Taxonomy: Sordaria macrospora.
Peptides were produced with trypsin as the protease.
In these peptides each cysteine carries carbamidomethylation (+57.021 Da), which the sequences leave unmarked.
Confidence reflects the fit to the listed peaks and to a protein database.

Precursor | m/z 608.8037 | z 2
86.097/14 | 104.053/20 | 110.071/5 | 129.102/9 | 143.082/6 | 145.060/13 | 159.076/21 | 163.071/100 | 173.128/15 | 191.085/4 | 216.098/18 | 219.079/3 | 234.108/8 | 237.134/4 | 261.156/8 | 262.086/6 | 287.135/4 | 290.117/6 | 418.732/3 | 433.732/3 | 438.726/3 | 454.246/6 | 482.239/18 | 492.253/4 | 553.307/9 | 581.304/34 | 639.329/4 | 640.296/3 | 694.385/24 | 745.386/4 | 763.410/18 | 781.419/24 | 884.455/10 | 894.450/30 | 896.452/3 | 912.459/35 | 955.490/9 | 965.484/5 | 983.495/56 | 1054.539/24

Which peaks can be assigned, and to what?
y2	163.07
y3	234.11
b5	482.24
b6	581.30
b7	694.39
b8	781.42
b9	912.46
b10	983.50
b10++	492.25
b11	1054.54
y2-H2O	145.06
y3-H2O	216.10
y4-H2O	287.14
b8-H2O	763.41
b9-H2O	894.45
b10-H2O	965.48
a6	553.31
AA internal	143.08
TG internal	159.08
SM-CO internal	191.09
SM internal	219.08
VH internal	237.13
SMA internal	290.12
imm(L/I)	86.10
imm(M)	104.05
imm(H)	110.07

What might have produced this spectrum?
1) STGVHVLSMAASG (firm, 99%)

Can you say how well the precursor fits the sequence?
The error is +0.9 ppm, given a calculated m/z of 608.8032.